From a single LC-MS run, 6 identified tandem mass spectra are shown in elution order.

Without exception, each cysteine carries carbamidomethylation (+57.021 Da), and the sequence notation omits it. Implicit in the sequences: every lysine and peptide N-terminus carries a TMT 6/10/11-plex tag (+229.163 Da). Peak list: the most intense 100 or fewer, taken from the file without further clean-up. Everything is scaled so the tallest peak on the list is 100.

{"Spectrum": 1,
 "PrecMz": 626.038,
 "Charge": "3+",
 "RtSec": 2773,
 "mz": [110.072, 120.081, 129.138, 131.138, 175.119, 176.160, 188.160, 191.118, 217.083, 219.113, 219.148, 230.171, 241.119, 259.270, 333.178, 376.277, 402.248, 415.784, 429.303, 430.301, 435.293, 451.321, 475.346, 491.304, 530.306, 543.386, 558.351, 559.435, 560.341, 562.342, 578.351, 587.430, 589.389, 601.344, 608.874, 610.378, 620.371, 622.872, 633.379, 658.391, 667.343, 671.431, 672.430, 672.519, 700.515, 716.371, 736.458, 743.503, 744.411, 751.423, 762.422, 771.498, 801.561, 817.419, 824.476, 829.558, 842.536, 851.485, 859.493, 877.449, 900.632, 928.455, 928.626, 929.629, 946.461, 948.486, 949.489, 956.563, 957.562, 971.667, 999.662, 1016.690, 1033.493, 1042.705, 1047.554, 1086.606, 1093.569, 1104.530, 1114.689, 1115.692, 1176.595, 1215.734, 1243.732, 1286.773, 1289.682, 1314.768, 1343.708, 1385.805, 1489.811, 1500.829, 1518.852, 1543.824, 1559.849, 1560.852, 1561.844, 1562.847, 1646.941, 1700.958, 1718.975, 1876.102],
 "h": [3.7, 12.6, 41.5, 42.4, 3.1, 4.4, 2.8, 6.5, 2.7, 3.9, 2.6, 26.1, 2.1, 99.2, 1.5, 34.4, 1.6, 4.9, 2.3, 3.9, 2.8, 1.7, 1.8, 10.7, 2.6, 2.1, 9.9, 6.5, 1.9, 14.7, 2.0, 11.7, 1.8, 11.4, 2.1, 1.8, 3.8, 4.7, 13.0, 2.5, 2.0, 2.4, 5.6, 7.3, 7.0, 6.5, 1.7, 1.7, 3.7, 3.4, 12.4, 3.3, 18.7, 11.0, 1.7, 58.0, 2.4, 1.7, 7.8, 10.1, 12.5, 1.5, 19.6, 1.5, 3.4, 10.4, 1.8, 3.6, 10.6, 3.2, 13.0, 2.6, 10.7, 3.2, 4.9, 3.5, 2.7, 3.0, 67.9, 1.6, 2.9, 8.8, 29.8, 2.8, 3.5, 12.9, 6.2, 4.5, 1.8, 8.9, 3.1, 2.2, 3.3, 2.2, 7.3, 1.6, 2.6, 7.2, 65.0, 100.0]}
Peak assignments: y1 at 376.28; y2 at 491.30; y3 at 562.34; y4 at 633.38; y5 at 762.42; y6 at 877.45; y7 at 948.49; y8 at 1047.55; y9 at 1176.60; y10 at 1289.68; b1 at 587.43; b2 at 700.52; b3 at 829.56; b4 at 928.63; b5 at 999.66; b6 at 1114.69; b7 at 1243.73; b8 at 1314.77; b9 at 1385.81; b10 at 1500.83; y5-H2O at 744.41; a1 at 559.44; a2 at 672.52; a3 at 801.56; a4 at 900.63; a5 at 971.67; a7 at 1215.73; a8 at 1286.77; prec at 1876.10; tag ion at 230.17; reporter ion at 129.14; reporter ion at 131.14; b4 isotope at 929.63; y7 isotope at 949.49; b6 isotope at 1115.69
Call: KLEVADEAADK
Confidence: almost certain, 99%
Next best: none in contention
Explained intensity: 61%; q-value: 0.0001; Organism: Bacillus subtilis; Neutral mass: 1875.092 Da

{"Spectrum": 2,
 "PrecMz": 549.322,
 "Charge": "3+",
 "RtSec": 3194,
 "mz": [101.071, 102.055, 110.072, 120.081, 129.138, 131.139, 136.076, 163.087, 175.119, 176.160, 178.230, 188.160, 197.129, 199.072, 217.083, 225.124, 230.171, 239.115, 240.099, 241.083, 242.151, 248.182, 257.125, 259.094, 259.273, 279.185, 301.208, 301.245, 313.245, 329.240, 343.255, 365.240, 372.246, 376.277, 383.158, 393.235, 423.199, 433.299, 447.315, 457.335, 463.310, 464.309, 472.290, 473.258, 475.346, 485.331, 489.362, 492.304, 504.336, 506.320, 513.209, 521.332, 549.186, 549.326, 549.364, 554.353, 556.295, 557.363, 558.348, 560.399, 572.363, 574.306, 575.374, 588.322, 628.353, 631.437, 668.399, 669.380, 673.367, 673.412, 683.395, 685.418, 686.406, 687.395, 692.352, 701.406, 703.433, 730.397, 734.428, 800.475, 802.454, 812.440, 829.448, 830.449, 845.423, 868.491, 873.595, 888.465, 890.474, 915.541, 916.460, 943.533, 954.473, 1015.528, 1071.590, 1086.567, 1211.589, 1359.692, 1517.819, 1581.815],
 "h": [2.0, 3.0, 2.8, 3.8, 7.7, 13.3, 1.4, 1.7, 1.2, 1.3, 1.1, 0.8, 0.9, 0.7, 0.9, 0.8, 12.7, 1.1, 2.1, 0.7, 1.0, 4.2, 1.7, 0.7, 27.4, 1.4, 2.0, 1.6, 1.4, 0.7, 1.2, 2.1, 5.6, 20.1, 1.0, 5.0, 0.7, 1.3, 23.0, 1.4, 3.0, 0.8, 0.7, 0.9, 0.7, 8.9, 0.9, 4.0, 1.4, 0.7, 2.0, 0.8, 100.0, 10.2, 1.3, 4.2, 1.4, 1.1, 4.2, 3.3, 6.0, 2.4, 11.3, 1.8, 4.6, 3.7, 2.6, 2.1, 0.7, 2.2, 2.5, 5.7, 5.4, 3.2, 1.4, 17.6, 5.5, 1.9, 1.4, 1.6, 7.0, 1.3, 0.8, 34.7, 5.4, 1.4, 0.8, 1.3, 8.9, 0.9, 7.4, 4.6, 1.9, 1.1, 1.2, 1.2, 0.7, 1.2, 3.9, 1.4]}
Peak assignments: y1 at 376.28; y2 at 447.32; y3 at 575.37; y4 at 703.43; b1 at 301.21; b2 at 372.25; b3 at 485.33; b4 at 572.36; b5 at 701.41; b6 at 830.45; b7 at 943.53; b8 at 1071.59; y3-H2O at 557.36; y3-NH3 at 558.35; y4-H2O at 685.42; y4-NH3 at 686.41; b4-H2O at 554.35; b5-H2O at 683.40; b6-H2O at 812.44; a3 at 457.34; a5 at 673.41; a6 at 802.45; a7 at 915.54; prec+++ at 549.33; SE-H2O internal at 199.07; SE internal at 217.08; EE-H2O internal at 241.08; IQ internal at 242.15; QQ internal at 257.13; EE internal at 259.09; Imm-Q at 101.07; Imm-E at 102.06; tag ion at 230.17; reporter ion at 129.14; reporter ion at 131.14
Call: AAISEEIQQAK
Confidence: almost certain, 99%
Next best: none in contention
Explained intensity: 48%; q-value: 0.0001; Organism: Bacillus subtilis; Neutral mass: 1644.944 Da

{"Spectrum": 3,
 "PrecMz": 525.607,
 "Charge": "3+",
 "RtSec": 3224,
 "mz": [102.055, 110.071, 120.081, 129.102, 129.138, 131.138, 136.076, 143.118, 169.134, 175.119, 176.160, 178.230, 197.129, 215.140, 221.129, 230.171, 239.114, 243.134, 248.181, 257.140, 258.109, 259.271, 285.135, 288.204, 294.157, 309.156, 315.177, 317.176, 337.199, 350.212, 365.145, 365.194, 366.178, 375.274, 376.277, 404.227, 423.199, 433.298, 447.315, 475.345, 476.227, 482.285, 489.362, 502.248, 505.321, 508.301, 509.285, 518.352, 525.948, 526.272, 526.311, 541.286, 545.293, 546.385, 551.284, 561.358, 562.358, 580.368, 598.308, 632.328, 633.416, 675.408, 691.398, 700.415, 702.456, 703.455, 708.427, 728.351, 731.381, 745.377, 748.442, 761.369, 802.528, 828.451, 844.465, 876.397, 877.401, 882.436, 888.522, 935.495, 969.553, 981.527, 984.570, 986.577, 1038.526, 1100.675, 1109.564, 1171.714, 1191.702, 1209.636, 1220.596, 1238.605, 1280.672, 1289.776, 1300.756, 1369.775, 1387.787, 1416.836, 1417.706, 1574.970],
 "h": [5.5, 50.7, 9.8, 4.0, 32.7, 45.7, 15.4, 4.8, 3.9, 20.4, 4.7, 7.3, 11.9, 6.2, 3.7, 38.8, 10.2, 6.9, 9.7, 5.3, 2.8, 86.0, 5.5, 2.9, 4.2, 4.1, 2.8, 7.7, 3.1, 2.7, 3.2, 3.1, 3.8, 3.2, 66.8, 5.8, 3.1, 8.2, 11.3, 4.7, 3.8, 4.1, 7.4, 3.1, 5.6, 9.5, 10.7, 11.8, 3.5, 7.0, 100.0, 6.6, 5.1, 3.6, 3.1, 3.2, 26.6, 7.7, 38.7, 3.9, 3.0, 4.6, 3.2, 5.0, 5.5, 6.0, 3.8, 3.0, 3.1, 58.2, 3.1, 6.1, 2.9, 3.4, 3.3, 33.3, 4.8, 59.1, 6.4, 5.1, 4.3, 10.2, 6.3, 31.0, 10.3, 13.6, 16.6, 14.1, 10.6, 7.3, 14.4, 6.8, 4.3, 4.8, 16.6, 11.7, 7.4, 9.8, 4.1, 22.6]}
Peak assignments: y1 at 376.28; y2 at 562.36; y3++ at 350.21; b2 at 545.29; b3 at 632.33; b4 at 761.37; b5 at 876.40; Imm-E at 102.06; Imm-H at 110.07; tag ion at 230.17; reporter ion at 129.14; reporter ion at 131.14; b5 isotope at 877.40
Call: WESEDHWK
Confidence: almost certain, 99%
Next best: none in contention
Explained intensity: 26%; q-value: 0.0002; Organism: Bacillus subtilis; Neutral mass: 1573.799 Da

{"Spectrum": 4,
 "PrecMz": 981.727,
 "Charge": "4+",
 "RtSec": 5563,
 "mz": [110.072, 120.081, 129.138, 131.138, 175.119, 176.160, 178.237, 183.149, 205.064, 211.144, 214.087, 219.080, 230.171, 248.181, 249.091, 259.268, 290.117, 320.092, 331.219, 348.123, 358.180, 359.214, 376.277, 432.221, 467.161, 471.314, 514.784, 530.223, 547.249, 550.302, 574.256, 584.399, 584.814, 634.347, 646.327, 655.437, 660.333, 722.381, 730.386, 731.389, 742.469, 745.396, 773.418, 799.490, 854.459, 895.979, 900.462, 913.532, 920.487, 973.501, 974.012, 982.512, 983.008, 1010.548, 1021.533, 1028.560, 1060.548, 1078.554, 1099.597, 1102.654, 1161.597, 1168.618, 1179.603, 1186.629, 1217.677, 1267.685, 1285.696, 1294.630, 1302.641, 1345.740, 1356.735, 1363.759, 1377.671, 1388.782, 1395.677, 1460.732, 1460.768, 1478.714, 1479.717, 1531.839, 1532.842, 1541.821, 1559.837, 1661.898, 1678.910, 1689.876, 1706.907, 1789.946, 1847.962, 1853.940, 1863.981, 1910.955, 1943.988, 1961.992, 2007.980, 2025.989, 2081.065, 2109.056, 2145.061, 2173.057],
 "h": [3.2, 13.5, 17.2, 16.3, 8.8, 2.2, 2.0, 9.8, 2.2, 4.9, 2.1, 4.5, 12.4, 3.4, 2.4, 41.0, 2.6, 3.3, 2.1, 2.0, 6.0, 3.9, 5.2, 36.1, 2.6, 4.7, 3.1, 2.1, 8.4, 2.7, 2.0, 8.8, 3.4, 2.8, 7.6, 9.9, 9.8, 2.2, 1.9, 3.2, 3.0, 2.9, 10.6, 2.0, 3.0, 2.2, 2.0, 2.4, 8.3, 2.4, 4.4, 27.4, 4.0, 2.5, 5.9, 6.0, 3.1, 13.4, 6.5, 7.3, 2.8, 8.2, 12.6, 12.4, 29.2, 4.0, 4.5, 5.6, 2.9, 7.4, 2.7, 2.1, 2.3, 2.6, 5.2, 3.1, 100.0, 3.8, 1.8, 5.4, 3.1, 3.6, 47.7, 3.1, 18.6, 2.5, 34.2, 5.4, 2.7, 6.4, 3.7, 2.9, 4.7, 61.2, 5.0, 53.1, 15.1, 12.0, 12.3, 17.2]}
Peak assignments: y1 at 175.12; y4 at 432.22; b1 at 359.21; b4 at 646.33; b5 at 745.40; b6 at 1102.65; b7 at 1217.68; b8 at 1345.74; b9 at 1460.77; b10 at 1559.84; b11 at 1706.91; b12 at 1853.94; b13 at 1910.96; b14 at 2025.99; b15 at 2173.06; y10-NH3 at 1060.55; y11-NH3 at 1161.60; y13-NH3 at 1377.67; b9-NH3++ at 722.38; b10-H2O at 1541.82; b11-NH3 at 1689.88; b12-CH4SO at 1789.95; b14-CH4SO at 1961.99; b14-H2O at 2007.98; b15-CH4SO at 2109.06; a1 at 331.22; a10 at 1531.84; a11 at 1678.91; a15 at 2145.06; PI-CO internal at 183.15; M(ox)G internal at 205.06; PI internal at 211.14; M(ox)T internal at 249.09; M(ox)GD internal at 320.09; PIM(ox) internal at 358.18; FM(ox)GD internal at 467.16; PIM(ox)TD internal at 574.26; Imm-F at 120.08; tag ion at 230.17; reporter ion at 129.14; reporter ion at 131.14; a10 isotope at 1532.84
Call: ETGEVKDQDVFM(ox)GDFPIM(ox)TDTGTFIINGAER
Confidence: highly likely, 90%
Next best: none in contention
Explained intensity: 64%; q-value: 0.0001; Organism: Bacillus subtilis; Neutral mass: 3922.879 Da

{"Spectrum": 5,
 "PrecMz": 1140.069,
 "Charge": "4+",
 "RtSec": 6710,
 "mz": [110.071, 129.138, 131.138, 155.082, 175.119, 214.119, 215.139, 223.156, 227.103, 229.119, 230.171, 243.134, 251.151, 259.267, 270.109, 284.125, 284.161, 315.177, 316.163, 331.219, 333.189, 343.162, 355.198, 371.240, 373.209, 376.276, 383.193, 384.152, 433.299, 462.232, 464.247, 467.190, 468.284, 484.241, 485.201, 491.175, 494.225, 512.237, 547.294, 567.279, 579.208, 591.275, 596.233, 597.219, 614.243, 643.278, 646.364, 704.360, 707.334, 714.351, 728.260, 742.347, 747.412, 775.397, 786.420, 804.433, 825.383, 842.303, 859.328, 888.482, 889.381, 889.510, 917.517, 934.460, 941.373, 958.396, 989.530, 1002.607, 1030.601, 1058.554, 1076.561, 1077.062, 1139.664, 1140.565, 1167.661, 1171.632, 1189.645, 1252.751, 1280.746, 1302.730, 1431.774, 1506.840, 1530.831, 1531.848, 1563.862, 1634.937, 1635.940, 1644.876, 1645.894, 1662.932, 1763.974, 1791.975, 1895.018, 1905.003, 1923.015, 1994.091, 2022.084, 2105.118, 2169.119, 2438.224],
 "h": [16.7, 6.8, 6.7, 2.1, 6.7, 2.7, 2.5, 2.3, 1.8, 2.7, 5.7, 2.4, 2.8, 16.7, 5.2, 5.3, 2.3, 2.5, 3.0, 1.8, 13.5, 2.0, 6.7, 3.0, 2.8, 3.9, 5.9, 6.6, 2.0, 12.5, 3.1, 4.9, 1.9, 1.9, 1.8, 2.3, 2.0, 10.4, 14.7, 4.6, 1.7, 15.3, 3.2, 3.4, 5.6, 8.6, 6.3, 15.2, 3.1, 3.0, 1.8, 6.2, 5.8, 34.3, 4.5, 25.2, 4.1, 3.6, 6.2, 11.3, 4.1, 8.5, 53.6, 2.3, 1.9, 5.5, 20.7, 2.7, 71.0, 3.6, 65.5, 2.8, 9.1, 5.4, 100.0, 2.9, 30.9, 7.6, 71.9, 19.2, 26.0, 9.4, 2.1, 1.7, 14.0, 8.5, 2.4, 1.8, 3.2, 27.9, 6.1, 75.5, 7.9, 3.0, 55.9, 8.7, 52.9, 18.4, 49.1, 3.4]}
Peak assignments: y1 at 175.12; y3 at 333.19; y4 at 462.23; y5 at 591.28; y6 at 704.36; y7 at 775.40; y8 at 888.48; y9 at 989.53; y10 at 1076.56; y11 at 1189.65; y12 at 1302.73; y13 at 1431.77; y14 at 1530.83; y15 at 1644.88; b1 at 331.22; b3 at 547.29; b4 at 646.36; b5 at 747.41; b6 at 804.43; b7 at 917.52; b8 at 1030.60; b9 at 1167.66; b10 at 1280.75; b12 at 1506.84; b13 at 1563.86; b14 at 1662.93; b15 at 1791.98; b16 at 1923.02; b17 at 2022.08; b18 at 2169.12; b21 at 2438.22; y3-H2O at 315.18; y3-NH3 at 316.16; y10-H2O at 1058.55; y11-H2O at 1171.63; b6-H2O at 786.42; b16-H2O at 1905.00; b18-CH4SO at 2105.12; a8 at 1002.61; a9 at 1139.66; a10 at 1252.75; a14 at 1634.94; a15 at 1763.97; a16 at 1895.02; a17 at 1994.09; PG internal at 155.08; NV internal at 214.12; TI internal at 215.14; IH-CO internal at 223.16; PE internal at 227.10; VE internal at 229.12; EL internal at 243.13; IH internal at 251.15; PGD internal at 270.11; PEG internal at 284.13; NVE internal at 343.16; STIA internal at 373.21; PEGV internal at 383.19; PGDN internal at 384.15; PGDNT internal at 485.20; PEGVE internal at 512.24; PGDNTE internal at 614.24; PEGVEM internal at 643.28; Imm-H at 110.07; tag ion at 230.17; reporter ion at 129.14; reporter ion at 131.14; y14 isotope at 1531.85; a14 isotope at 1635.94
Call: TTDVTGIIHLPEGVEMVM(ox)PGDNTEMNVELISTIAIEEGTR
Confidence: highly likely, 85%
Next best: TTDVTGIIHLPEGVEMVMPGDNTEM(ox)NVELISTIAIEEGTR [less likely, 10%]
The peaks do not settle the modification site.
Explained intensity: 90%; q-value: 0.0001; Organism: Bacillus subtilis; Neutral mass: 4556.247 Da

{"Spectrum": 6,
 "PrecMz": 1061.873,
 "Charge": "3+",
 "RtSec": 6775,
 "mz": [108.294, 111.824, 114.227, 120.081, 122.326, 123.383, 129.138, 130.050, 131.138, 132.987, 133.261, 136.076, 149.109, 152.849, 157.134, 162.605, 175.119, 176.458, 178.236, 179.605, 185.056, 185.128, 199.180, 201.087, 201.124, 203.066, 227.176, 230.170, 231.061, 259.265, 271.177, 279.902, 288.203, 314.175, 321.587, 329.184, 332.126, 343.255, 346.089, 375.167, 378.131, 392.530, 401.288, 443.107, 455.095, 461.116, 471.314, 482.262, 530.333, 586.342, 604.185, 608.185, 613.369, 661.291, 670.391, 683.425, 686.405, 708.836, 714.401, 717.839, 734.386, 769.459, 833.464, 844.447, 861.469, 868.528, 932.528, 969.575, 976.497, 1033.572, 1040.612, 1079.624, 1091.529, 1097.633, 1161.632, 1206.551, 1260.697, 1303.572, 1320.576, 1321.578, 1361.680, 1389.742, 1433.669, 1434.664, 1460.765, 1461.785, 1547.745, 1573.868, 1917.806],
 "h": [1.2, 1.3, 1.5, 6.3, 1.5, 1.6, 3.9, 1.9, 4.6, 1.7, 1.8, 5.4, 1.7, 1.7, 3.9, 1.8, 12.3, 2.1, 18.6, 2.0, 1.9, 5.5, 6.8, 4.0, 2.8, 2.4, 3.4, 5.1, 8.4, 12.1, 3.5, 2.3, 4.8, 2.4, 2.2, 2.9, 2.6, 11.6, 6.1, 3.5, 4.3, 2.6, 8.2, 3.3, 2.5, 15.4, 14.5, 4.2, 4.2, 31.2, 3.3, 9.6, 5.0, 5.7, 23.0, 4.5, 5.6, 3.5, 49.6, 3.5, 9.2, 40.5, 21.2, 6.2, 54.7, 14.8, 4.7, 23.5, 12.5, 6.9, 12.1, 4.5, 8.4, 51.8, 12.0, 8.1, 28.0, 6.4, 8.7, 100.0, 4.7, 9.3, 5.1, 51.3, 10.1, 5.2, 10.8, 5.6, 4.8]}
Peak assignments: y1 at 175.12; y2 at 288.20; y3 at 401.29; y4 at 530.33; y6 at 734.39; y7 at 833.46; y8 at 932.53; y9 at 1033.57; y11 at 1161.63; b1 at 343.26; b2 at 471.31; b3 at 586.34; b4 at 714.40; b5 at 861.47; b10 at 1433.67; y2-NH3 at 271.18; y5-CH4SO at 613.37; y6-CH4SO at 670.39; y7-CH4SO at 769.46; y8-CH4SO at 868.53; y9-CH4SO at 969.58; y10-CH4SO at 1040.61; y11-CH4SO at 1097.63; y12-CH4SO at 1260.70; y13-CH4SO at 1389.74; y15-CH4SO at 1573.87; b5-NH3 at 844.45; b9-NH3 at 1303.57; a4 at 686.41; GATV internal at 329.18; DDD internal at 346.09; Imm-F at 120.08; Imm-Y at 136.08; tag ion at 230.17; reporter ion at 129.14; reporter ion at 131.14
Call: LQDQFNDDDLILAEYGATVVGM(ox)EILR
Confidence: almost certain, 98%
Next best: none in contention
Explained intensity: 57%; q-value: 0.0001; Organism: Bacillus subtilis; Neutral mass: 3182.597 Da

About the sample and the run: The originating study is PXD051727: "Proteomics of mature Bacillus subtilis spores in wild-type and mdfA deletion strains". Organism: Bacillus subtilis PY79. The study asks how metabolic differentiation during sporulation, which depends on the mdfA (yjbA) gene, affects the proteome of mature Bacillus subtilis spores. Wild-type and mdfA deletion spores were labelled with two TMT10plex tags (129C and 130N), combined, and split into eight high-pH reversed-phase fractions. The sample: strain: PY79; material: mature spores; extract: high pH reversed-phase peptide fraction; fraction: 3. Protease: trypsin. Instrument: Orbitrap Fusion.